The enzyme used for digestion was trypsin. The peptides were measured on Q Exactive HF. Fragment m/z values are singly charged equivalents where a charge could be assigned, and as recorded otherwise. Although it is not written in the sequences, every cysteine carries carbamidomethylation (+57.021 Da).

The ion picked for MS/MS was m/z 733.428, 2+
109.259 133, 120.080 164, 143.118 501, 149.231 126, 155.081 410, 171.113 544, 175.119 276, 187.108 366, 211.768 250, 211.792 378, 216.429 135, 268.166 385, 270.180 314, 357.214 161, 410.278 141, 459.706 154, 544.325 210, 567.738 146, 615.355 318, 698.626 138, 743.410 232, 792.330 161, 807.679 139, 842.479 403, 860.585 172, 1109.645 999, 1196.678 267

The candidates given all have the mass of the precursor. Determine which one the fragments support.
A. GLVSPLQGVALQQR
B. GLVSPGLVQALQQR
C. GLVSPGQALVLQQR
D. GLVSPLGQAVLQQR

Best fit: B

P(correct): 0.99
Interpreted peaks: 175.119: y1 | 544.325: y4 | 615.355: y5 | 743.410: y6 | 842.479: y7 | 1109.645: y10 | 1196.678: y11 | 171.113: b2 | 270.180: b3 | 357.214: b4 | 143.118: a2 | 155.081: int(PG) | 187.108: int(VS) | 268.166: int(PGL)